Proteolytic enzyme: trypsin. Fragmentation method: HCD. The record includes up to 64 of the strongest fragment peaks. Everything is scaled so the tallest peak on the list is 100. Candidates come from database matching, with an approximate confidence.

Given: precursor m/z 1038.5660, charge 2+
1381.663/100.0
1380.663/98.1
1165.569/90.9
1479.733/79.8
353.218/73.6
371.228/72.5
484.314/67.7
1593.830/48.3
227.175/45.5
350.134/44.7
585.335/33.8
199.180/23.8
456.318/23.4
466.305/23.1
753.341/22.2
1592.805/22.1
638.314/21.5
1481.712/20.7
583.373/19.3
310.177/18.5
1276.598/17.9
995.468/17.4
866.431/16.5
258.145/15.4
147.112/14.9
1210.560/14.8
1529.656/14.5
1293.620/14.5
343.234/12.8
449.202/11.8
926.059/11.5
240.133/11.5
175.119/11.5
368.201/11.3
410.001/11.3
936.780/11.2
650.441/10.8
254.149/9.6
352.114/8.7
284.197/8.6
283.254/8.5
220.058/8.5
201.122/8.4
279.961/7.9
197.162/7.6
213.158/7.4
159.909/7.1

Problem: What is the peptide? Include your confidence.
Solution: IIGSIIVSQGIEIDEQAYK (confidence 99%)

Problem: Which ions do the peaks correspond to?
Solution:
m/z 147.11: y1
m/z 199.18: a2
m/z 201.12: int SI
m/z 213.16: int IV
m/z 227.18: b2
m/z 240.13: int IGS-H2O
m/z 258.15: int IGS
m/z 284.20: b3
m/z 310.18: y2
m/z 343.23: a4
m/z 353.22: b4-H2O
m/z 371.23: b4
m/z 456.32: a5
m/z 466.31: b5-H2O
m/z 484.31: b5
m/z 638.31: y5
m/z 753.34: y6
m/z 866.43: y7
m/z 995.47: y8
m/z 1165.57: y10
m/z 1276.60: y11-NH3
m/z 1293.62: y11
m/z 1380.66: y12
m/z 1381.66: y12 isotope
m/z 1479.73: y13
m/z 1592.81: y14

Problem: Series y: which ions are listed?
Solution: y1, y2, y5, y6, y7, y8, y10, y11, y12, y13 and y14.

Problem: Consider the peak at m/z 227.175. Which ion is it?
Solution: Peak at m/z 227.175, assigned b2: the first 2 residues (II), charge 1+.